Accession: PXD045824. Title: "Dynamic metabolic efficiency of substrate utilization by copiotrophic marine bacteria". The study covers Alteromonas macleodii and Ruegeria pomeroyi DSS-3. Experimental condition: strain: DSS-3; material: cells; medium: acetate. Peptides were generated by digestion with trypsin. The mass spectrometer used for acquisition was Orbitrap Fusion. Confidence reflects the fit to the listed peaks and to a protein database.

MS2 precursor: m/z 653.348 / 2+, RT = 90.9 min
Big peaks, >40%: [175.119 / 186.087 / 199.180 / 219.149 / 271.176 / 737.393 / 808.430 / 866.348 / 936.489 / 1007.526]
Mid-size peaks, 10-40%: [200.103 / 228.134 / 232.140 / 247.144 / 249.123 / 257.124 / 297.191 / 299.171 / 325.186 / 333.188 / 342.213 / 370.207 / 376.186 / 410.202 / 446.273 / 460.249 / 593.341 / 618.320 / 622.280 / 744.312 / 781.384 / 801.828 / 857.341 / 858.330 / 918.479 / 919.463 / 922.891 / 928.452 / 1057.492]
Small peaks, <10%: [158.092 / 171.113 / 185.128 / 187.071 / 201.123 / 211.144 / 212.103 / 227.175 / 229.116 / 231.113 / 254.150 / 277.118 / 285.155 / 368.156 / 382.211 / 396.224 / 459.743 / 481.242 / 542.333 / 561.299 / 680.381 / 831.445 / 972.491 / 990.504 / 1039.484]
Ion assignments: a3 158.092; int(GL) 171.113; y1 175.119; int(LA) 185.128; b3 186.087; int(AQ) 200.103; int(GGL) 228.134; y2 232.140; int(QAG) 257.124; a4 271.176; b4 299.171; y3 333.188; a5 342.213; b5 370.207; y4 446.273; y9-H2O++ 459.743; b6-NH3 481.242; y5 593.341; y7 737.393; y8 808.430; y9-H2O 918.479; y9-NH3 919.463; y9 936.489; y10-NH3 990.504; y10 1007.526
Peptide matches:
- AGGLAQAGSFLTGR (prob. 0.99)
PTMs: none; Formula: C56H92N18O18; Bonds covered: 10 of 13; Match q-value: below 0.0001; Source protein: Renal dipeptidase family protein (SPO1542, Q5LT72); Species: Ruegeria pomeroyi; Observed mass: 1304.681 Da; Order not shown by the fragments: A1-G3, G8-S9
Looks chimeric with: FVEFYGTGLDR/2 at m/z 652.32, with b2 247.144; b3 376.186; y4 460.249; y5 561.299; y6 618.320; y7 781.384; y8 928.452; y9 1057.492